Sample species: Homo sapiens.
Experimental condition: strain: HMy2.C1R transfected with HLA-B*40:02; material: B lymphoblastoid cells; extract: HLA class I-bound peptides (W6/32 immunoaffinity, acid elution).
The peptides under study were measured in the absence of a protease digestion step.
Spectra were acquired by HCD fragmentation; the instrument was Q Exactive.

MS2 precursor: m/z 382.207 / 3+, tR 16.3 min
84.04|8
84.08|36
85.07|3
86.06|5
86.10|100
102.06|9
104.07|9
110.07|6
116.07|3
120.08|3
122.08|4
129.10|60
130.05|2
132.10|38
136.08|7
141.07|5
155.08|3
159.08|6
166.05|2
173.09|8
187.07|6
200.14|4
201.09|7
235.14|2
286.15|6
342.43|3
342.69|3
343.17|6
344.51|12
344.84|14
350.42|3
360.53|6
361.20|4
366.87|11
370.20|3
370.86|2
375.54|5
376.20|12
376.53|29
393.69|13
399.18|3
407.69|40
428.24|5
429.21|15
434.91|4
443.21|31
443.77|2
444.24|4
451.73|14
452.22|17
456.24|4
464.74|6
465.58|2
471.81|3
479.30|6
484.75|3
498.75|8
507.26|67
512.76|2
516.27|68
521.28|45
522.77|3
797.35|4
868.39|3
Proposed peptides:
1) RERENEAKL - high, 99%
Modified residues: none; Molecular formula: C46H81N17O17; Calculated mass: 1143.5996 Da; Explained intensity: 51%; Backbone bonds with an ion: 5 of 8; Taxon: Homo sapiens; Order taken from the database: R1-E2, R3-N5
Matched peaks: imm E-H2O 84.04 | imm K-NH3 84.08 | imm L/I 86.10 | imm E 102.06 | y1 132.10 | int EA-CO 173.09 | int AK 200.14 | int EA 201.09 | b2 286.15 | b5++ 343.17 | prec-H2O+++ 376.20 | prec-NH3+++ 376.53 | b6-NH3++ 399.18 | b6++ 407.69 | b7++ 443.21 | b8-NH3++ 498.75 | b8++ 507.26 | b6-NH3 797.35 | b7-NH3 868.39